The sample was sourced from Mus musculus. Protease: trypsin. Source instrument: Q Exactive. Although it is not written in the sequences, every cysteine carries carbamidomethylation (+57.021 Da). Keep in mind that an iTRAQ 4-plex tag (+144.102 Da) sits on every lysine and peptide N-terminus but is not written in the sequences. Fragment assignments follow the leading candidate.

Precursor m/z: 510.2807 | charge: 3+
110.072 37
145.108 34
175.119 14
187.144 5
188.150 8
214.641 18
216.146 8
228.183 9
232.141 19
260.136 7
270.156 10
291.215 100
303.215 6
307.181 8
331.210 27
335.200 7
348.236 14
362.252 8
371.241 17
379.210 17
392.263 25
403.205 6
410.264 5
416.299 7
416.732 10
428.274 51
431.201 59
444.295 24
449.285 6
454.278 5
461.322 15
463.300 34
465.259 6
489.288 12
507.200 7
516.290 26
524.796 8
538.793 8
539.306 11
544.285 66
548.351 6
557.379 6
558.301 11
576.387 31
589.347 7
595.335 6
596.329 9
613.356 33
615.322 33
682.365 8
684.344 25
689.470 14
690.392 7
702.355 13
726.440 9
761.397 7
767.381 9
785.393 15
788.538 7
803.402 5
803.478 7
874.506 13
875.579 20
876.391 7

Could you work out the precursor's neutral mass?
Multiplying (m/z − 1.00728) by 3 gives a neutral mass of 1527.820 Da.

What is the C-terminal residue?
Residue: lysine (K).

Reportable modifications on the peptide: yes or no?
No, none.

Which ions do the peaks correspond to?
291.22 (y1+) | 428.27 (y2+) | 214.64 (y2++) | 613.36 (y4+) | 307.18 (y4++) | 726.44 (y5+) | 260.14 (b1+) | 431.20 (b3+) | 544.29 (b4+) | 615.32 (b5+) | 702.36 (b6+) | 803.40 (b7+) | 410.26 (y2-H2O+) | 539.31 (y3-NH3+) | 270.16 (y3-NH3++) | 596.33 (y4-NH3+) | 684.34 (b6-H2O+) | 785.39 (b7-H2O+) | 232.14 (a1+) | 403.21 (a3+) | 516.29 (a4+) | 110.07 (Imm-H) | 145.11 (intact tag)

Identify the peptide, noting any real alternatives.
DGNLASTLGQHK
Match probability: 0.99